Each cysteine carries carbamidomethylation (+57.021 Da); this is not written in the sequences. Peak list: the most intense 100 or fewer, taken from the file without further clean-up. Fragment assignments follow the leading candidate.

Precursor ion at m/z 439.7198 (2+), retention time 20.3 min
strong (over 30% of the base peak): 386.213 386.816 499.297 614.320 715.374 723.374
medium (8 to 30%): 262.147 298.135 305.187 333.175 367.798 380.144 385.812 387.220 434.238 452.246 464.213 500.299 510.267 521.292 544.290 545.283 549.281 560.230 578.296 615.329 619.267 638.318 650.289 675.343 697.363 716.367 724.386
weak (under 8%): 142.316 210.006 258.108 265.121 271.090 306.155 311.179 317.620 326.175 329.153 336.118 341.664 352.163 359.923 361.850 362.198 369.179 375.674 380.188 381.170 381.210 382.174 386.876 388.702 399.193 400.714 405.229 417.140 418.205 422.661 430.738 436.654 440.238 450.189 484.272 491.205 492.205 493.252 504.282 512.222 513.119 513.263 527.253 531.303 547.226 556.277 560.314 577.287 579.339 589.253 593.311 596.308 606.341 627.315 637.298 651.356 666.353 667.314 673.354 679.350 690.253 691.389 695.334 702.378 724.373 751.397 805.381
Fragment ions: {"265.121": "b2", "380.144": "b3", "386.213": "y3", "387.220": "y3 iso1", "499.297": "y4", "500.299": "y4 iso1", "596.308": "y5-H2O", "614.320": "y5", "615.329": "y5 iso1", "697.363": "y6-H2O", "715.374": "y6"}
Leading candidate: YTDLPNR (probable, 90%)
PTMs: none; Chemical formula: C38H59N11O13; Monoisotopic mass: 877.4294 Da; Explained intensity: 33%; From protein: Phosphoacetylglucosamine mutase (PGM3, O95394); Residues: 444-450; Organism: Homo sapiens; Precursor neutral mass: 877.425 Da; Order not fixed by the main ion series: P5-R7

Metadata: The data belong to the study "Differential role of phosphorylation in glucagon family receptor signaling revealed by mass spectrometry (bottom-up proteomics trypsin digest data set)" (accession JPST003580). The sample was taken from Homo sapiens. Conditions of this sample: strain: FreeStyle 293-F; material: cells; treatment: glucagon (1-29); dose: 1 µM; time: 10 min. Proteins were subjected to digestion with trypsin.